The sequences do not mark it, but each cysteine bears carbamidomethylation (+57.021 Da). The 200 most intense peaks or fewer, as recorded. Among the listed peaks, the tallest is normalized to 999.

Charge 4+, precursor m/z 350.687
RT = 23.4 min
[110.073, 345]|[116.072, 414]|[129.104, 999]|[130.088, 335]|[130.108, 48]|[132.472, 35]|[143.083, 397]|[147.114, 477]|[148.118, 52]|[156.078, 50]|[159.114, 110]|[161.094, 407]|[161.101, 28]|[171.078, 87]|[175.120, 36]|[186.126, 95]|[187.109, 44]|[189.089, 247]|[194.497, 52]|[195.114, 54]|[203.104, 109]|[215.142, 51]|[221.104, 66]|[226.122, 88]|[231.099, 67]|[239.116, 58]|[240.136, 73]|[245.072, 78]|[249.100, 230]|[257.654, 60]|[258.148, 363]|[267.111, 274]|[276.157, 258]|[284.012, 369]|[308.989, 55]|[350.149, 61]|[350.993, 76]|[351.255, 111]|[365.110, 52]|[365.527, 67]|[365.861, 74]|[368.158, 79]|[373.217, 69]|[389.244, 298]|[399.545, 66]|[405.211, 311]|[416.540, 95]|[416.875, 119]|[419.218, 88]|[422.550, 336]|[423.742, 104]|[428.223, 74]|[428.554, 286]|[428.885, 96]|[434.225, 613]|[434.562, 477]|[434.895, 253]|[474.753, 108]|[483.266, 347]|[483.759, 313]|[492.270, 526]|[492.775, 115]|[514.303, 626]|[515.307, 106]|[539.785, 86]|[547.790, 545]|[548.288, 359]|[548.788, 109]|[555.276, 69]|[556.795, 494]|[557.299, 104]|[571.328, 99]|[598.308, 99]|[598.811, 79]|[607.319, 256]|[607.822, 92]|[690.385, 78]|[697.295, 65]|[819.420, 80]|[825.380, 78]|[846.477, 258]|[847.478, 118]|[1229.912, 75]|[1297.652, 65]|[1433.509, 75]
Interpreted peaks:
y1 147.114
y2 276.157
y3 389.244
y6^2 373.217
y7 846.477
y7^2 423.742
y8^2 492.270
y9^2 556.795
y10^2 607.319
y10^3 405.211
y11^3 434.225
b2 187.109
y1-H2O 129.104
y1-NH3 130.088
y2-H2O 258.148
y8-H2O^2 483.266
y8-NH3^2 483.759
y9-H2O^2 547.790
y10-H2O^2 598.308
a2 159.114
internal ST-CO 161.094
internal ST-H2O 171.078
internal ST 189.089
internal TE-CO 203.104
internal HT-H2O 221.104
internal TE 231.099
internal HT 239.116
internal EH-H2O 249.100
internal EH 267.111
internal TEH-H2O 350.149
internal TEH 368.158
imm H 110.073
y1-H2O M+1 130.108
y1 M+1 148.118
y11^3 M+1 434.562
y11^3 M+2 434.895
y8^2 M+1 492.775
y9-H2O^2 M+1 548.288
y9-H2O^2 M+2 548.788
y9^2 M+1 557.299
y10-H2O^2 M+1 598.811
y10^2 M+1 607.822
y7 M+1 847.478
Likeliest peptide: VSTEHTNNKIEK (confidence 0.99)
Modifications: none
Monoisotopic mass: 1398.7103 Da
Protein: Tumor necrosis factor receptor superfamily member 8 (TNFRSF8, P28908)
Taxon: Homo sapiens
Measured neutral mass: 1398.719 Da
Order not fixed by the main ion series: N7-K9

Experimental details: Source organism: Homo sapiens. The protein sample was treated with trypsin for digestion. Fragmented by HCD.